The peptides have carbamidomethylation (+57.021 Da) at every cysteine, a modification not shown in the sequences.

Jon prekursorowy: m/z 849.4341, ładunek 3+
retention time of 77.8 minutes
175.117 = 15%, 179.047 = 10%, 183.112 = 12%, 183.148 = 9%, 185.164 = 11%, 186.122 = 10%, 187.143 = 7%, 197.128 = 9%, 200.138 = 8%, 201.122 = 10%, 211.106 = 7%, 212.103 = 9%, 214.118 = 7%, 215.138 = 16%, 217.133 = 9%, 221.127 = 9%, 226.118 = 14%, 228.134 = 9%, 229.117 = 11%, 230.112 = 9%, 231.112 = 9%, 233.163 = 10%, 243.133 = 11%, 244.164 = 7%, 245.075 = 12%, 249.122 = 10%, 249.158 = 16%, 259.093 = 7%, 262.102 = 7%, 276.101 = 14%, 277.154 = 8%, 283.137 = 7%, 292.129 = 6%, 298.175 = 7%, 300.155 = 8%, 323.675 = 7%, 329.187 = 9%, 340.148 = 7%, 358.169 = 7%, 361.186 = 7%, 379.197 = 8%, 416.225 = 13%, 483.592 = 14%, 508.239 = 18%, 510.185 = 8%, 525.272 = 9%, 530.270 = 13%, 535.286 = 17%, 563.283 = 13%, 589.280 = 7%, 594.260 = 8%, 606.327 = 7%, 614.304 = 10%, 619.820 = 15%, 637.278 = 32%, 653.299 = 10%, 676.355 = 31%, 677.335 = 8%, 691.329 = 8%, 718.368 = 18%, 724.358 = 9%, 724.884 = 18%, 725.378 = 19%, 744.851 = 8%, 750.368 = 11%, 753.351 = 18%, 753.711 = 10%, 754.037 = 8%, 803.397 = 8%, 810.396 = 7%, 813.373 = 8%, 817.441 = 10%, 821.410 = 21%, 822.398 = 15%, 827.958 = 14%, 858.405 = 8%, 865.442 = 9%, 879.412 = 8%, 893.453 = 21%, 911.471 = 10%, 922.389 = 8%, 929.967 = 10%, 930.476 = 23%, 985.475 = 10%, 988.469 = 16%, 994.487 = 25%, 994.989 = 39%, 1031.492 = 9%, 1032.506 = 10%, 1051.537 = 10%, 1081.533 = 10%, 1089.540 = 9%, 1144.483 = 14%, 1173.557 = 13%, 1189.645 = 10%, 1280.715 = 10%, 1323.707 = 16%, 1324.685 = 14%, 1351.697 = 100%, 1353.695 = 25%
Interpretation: SGNTFRPEVHLLPPPSEELALNE
Conf.: 90%
Competing matches: none found
Mods: none; Monoisotopic mass: 2545.2813 Da; Mass error: -0.3 ppm; Share of listed intensity explained: 32%; Cleavages seen: 9 of 22; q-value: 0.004; Termini: one end was not made by the enzyme; Order not shown by the fragments: S1-V9, P14-S16, L19-L21, N22-E23
Matched peaks:
1351.697: b12
994.989: b18++ isotope
637.278: int(PPPSEE)
676.355: b12++
994.487: b18++
724.884: b13++
508.239: int(PPPSE)
1323.707: a12
988.469: b9
619.820: b11++
563.283: b10++
530.270: int(FRPE)
245.075: y2-NH3
985.475: b18-H2O++
929.967: b17++
231.112: a3
865.442: b16++
379.197: int(PPPS)
262.102: y2

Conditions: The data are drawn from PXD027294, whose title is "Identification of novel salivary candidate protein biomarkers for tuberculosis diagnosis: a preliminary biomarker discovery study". This sample is of Homo sapiens origin. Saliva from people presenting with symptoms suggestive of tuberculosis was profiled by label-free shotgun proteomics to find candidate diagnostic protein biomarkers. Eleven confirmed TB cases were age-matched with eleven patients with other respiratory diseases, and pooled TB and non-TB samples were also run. Experimental condition: material: saliva. The digestion used trypsin. Mass spectrometer: Q Exactive. Fragmentation method: HCD.